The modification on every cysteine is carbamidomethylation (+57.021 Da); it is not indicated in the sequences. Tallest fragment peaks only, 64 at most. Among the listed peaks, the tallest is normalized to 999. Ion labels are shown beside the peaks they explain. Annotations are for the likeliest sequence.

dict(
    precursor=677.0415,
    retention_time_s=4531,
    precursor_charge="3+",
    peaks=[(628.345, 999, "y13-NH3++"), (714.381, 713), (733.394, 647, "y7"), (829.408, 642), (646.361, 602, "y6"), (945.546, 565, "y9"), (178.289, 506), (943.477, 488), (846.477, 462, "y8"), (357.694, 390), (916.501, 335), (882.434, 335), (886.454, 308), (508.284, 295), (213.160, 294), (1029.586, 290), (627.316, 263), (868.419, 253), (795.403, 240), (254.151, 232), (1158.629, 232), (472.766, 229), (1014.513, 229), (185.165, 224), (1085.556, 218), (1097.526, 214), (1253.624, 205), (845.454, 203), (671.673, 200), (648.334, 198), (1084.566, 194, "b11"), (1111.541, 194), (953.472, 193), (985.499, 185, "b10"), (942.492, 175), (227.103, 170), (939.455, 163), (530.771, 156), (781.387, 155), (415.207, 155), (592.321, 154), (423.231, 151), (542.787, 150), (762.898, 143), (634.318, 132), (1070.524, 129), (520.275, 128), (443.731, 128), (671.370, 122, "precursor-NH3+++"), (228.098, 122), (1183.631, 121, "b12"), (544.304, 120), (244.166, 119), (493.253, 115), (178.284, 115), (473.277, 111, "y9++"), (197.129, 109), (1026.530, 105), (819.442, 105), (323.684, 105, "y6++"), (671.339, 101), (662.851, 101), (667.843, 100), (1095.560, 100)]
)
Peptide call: ENVTSIIGNGVVLSPAALM[Oxidation]K, probability 90%
Modifications: oxidation on M19 | Formula: C88H153N23O29S | Calculated mass: 2028.0925 Da | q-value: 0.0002 | Neutral mass: 2028.103 Da | Order not fixed by the main ion series: E1-G10, P15-K20

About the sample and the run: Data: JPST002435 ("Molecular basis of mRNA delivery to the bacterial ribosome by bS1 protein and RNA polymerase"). Origin (species): Escherichia coli. enzyme=trypsin. Instrument: Orbitrap Fusion Lumos, HCD.